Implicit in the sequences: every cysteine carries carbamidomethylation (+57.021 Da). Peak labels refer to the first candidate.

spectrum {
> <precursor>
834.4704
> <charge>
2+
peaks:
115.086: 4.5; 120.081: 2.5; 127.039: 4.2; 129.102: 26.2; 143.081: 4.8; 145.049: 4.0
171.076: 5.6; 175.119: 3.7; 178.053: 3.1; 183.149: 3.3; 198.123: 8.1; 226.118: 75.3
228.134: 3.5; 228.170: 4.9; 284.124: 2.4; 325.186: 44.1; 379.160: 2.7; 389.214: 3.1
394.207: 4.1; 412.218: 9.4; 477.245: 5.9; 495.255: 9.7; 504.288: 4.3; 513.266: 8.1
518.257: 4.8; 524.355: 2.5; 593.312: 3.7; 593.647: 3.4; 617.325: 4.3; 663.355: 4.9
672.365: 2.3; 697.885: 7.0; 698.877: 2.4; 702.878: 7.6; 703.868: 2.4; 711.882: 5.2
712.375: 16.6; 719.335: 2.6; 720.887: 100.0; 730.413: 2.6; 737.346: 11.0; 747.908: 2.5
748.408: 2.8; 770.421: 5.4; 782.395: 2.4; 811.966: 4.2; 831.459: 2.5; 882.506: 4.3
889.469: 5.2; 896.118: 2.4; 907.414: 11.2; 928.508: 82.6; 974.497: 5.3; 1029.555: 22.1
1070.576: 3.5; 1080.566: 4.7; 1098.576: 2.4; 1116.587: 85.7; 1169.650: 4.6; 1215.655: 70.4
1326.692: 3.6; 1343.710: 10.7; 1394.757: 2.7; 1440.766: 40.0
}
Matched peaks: 720.887 -> y13^2+, 1116.587 -> y10, 928.508 -> y8, 226.118 -> internal PQ, 1215.655 -> y11, 325.186 -> internal VPQ, 1440.766 -> y13, 1029.555 -> y9, 712.375 -> y13-NH3^2+, 1343.710 -> y12, 412.218 -> internal PQVS, 513.266 -> internal PQVST, 198.123 -> internal PQ-CO, 770.421 -> y14^2+, 711.882 -> y13-H2O^2+, 663.355 -> y12-H2O^2+, 228.170 -> b2, 518.257 -> y4, 617.325 -> y5, 175.119 -> y1, 1326.692 -> y12-NH3, 228.134 -> internal QV, 389.214 -> y3, 730.413 -> y6, 831.459 -> y7, 1098.576 -> y10-H2O, 672.365 -> y12^2+
Peptide call: KVPQVSTPTLVEVS(+27.99)R
Match confidence: 85%
Runners-up: none close
Modifications: formylation on S14; Cleavages seen: 13 of 14; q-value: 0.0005; Neutral mass: 1666.926 Da; Stretches of unproven order: V13-S14

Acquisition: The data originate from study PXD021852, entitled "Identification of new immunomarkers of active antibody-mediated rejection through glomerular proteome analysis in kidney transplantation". Organism: Homo sapiens. Sample conditions: material: laser-microdissected glomeruli from FFPE kidney allograft biopsy. Proteolysis: trypsin. What were the spectra measured on? Orbitrap Fusion Lumos.